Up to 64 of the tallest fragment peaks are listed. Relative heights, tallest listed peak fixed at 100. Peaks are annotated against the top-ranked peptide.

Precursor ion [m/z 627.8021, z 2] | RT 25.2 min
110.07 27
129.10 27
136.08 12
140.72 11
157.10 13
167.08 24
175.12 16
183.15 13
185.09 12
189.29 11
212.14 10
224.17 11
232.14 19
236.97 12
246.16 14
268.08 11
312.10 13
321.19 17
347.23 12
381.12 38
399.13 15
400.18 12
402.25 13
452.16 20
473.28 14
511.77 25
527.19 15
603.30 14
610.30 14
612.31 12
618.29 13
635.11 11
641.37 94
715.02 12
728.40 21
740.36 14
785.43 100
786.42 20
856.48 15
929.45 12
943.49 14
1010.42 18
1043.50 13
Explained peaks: 129.10 -> int(VG-CO) | 157.10 -> int(VG) | 167.08 -> int(PS-H2O) | 175.12 -> y1 | 185.09 -> int(PS) | 232.14 -> y2 | 312.10 -> b3 | 321.19 -> y7 2+ | 381.12 -> b4-H2O | 399.13 -> b4 | 400.18 -> int(PSAGS) | 402.25 -> y4 | 452.16 -> b5-H2O | 473.28 -> y5 | 511.77 -> y12-H2O 2+ | 527.19 -> b6 | 641.37 -> y7 | 728.40 -> y8 | 785.43 -> y9 | 856.48 -> y10 | 943.49 -> y11
Possible sequences:
1) C(pyrocam)APSAGSPAAAVGR, 0.40
2) another sequence or form, 0.60

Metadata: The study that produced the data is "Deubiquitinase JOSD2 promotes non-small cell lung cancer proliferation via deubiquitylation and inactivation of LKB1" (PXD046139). In terms of species, the sample is from Homo sapiens. Recorded for this sample: material: cell lysate affinity pull-down. Digestion: trypsin. The instrument was Q Exactive Plus, and the fragmentation method was HCD.